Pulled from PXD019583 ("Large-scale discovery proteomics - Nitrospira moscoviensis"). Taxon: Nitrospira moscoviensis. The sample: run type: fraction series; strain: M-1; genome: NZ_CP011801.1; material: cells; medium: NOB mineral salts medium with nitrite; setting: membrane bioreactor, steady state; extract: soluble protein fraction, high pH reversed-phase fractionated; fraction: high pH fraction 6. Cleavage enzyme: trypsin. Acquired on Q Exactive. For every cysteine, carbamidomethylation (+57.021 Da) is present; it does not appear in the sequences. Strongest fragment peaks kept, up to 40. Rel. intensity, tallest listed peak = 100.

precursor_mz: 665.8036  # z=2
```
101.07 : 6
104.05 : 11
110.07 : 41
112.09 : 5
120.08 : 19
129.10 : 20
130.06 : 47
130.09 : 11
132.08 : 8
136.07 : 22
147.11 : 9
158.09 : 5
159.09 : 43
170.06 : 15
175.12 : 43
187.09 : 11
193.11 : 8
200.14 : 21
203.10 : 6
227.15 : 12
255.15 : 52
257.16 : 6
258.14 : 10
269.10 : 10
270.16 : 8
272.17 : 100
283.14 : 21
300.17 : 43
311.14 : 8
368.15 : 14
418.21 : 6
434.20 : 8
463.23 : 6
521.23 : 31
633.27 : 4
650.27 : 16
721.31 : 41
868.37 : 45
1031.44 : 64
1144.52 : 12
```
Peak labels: 175.12 is y1 +R | 434.20 is y4 +GSD | 521.23 is y5 +S | 650.27 is y6 +E | 721.31 is y7 +A | 868.37 is y8 +F | 1031.44 is y9 +Y | 1144.52 is y10 +L | 300.17 is b2 +WL | 463.23 is b3 +Y | 158.09 is y1-NH3 | 272.17 is a2 | 283.14 is int(YF-CO) | 311.14 is int(YF) | 112.09 is imm(R-NH3) | 120.08 is imm(F) | 136.07 is imm(Y) | 159.09 is imm(W)
Sequence: WLYFAESGSDR
Confidence: 99%
Formula: C61H83N15O19 | Share of listed intensity explained: 61% | Cleavages seen: 8 of 10 | Protein match: Teneurin NHL domain-containing protein (NITMOv2_3618, A0A0K2GGC8) | Location: 49-59 | Taxon: Nitrospira moscoviensis | Observed mass: 1329.593 Da